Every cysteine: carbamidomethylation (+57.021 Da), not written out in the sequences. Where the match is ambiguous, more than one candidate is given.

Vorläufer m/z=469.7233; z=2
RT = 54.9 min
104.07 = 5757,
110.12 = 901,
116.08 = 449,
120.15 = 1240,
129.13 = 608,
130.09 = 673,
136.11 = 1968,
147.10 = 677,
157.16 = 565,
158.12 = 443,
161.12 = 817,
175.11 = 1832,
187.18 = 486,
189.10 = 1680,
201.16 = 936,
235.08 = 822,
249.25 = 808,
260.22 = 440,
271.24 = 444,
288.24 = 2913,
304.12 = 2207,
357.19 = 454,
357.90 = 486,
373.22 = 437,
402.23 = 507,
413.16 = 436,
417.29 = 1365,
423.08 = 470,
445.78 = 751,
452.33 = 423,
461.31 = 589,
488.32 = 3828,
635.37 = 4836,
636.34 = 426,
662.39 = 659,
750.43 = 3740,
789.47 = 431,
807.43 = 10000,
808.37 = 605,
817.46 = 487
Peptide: MGDFAELR
Estimated probability: 99%
Mods: none
Chemical formula: C40H63N11O13S
Monoisotopic mass: 937.4328 Da
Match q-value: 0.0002
Order not shown by the fragments: none
Fragment annotation: 175.11 y1, 288.24 y2, 417.29 y3, 488.32 y4, 635.37 y5, 750.43 y6, 807.43 y7, 189.10 b2, 304.12 b3, 157.16 y1-H2O, 271.24 y2-NH3, 789.47 y7-H2O, 161.12 a2, 120.15 imm. F, 636.34 y5 iso1, 808.37 y7 iso1

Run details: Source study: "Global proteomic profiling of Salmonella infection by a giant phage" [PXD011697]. Experimental condition: organism: Salmonella enterica serovar Typhimurium; material: cells; medium: M9CA medium with glucose. The enzyme used for digestion was trypsin. Acquisition instrument: Orbitrap Fusion Lumos. Fragment masses are of low resolution, good to about 0.5 m/z.